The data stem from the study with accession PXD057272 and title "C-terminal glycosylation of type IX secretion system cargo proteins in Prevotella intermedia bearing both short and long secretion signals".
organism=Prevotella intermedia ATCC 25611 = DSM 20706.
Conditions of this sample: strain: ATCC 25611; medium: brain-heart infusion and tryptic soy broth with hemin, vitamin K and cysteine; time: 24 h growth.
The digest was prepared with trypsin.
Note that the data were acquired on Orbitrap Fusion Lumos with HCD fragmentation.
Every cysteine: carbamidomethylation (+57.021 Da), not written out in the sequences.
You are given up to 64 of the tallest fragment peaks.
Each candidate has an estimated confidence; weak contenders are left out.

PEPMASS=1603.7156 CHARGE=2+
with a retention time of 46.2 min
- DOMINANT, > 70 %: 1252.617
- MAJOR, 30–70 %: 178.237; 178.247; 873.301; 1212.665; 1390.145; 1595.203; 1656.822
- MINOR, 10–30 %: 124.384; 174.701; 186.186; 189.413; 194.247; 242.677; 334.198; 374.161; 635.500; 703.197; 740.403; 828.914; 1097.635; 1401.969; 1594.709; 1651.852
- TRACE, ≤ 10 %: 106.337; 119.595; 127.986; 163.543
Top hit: [-17.0265]-QNSDCDVAIQGYTDASGNDDINIPLSERR
Confidence in the match: 60%
Fragment annotation: b6+ 703.197 | y6-NH3+ 740.403 | y15++ 828.914 | b8+ 873.301 | y9+ 1097.635 | y10+ 1212.665 | y23++ 1252.617 | y25++ 1390.145 | p-H2O++ 1594.709 | p-NH3++ 1595.203 | y15+ 1656.822